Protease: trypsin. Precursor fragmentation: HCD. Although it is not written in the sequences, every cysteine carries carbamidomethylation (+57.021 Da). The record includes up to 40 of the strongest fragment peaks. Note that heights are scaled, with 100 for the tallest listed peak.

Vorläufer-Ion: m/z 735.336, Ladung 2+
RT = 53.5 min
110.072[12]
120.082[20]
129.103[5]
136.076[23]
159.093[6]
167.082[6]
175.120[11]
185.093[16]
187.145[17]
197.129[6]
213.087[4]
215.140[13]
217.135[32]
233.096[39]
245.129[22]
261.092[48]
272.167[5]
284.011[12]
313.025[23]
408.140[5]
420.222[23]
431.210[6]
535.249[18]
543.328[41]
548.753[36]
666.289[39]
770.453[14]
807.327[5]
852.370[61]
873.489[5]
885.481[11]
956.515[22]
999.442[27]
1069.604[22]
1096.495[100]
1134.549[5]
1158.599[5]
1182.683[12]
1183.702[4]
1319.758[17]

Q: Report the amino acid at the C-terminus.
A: R, that is, arginine.

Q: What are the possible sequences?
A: EMLPFWMN(deam)STGR (0.99)

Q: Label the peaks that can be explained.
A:
immonium F 120.082
immonium W 159.093
y1 175.120
internal-PF-CO 217.135
a2 233.096
internal-PF 245.129
b2 261.092
y4 420.222
internal-PFW 431.210
y5 535.249
y9++ 548.753
y6 666.289
y7 852.370
y8 999.442
y9 1096.495

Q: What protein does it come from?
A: Glycerophosphocholine cholinephosphodiesterase ENPP6 (ENPP6, Q6UWR7), residues 334 to 345.